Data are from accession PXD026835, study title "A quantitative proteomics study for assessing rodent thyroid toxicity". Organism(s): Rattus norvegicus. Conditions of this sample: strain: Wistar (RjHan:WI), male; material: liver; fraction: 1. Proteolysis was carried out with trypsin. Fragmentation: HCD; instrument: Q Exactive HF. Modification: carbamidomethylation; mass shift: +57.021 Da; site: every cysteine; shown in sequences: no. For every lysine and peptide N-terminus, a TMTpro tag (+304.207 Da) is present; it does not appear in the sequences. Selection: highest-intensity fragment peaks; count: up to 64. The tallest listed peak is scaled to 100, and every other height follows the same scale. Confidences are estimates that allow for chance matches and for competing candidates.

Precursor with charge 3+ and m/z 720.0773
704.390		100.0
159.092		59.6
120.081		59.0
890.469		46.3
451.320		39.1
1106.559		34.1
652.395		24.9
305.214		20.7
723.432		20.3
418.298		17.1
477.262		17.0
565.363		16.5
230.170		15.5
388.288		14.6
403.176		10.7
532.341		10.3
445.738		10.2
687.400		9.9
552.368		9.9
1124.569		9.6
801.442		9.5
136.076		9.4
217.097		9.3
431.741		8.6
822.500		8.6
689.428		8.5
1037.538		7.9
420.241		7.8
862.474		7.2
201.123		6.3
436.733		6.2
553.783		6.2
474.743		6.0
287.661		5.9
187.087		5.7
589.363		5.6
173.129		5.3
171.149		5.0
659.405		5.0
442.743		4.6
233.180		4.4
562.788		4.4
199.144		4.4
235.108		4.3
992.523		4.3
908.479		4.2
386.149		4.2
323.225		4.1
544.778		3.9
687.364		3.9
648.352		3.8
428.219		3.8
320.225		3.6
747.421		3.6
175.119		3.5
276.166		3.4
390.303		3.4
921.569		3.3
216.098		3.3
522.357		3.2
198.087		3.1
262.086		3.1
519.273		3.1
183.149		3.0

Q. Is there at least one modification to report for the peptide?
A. No modifications to list.

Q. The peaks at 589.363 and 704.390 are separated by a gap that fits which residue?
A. The observed gap, 115.027, agrees with the residue mass of aspartate (D), 115.027.

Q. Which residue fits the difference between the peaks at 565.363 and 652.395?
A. The distance between the peaks is 87.032, which fits the residue mass of serine (S), 87.032.

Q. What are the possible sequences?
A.
#1 LNGDWFSIVVASNK (confidence 0.99)

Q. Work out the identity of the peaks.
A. 704.390 is b4, 159.092 is Imm-W, 120.081 is Imm-F, 890.469 is b5, 451.320 is y1, 1106.559 is b7-H2O, 652.395 is y3, 305.214 is cleaved tag, 723.432 is y4, 418.298 is b1, 565.363 is y2, 532.341 is b2, 1124.569 is b7, 217.097 is int(FS-H2O), 822.500 is y5, 1037.538 is b6, 862.474 is a5, 201.123 is int(SI), 589.363 is b3, 173.129 is int(SI-CO), 171.149 is int(VV-CO), 199.144 is int(VV), 235.108 is int(FS), 687.364 is b4-NH3, 390.303 is a1, 921.569 is y6

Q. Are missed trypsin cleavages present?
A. None.

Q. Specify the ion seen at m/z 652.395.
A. Ion: y3. m/z: 652.395. Corresponds to the last 3 residues (SNK), charge 1+.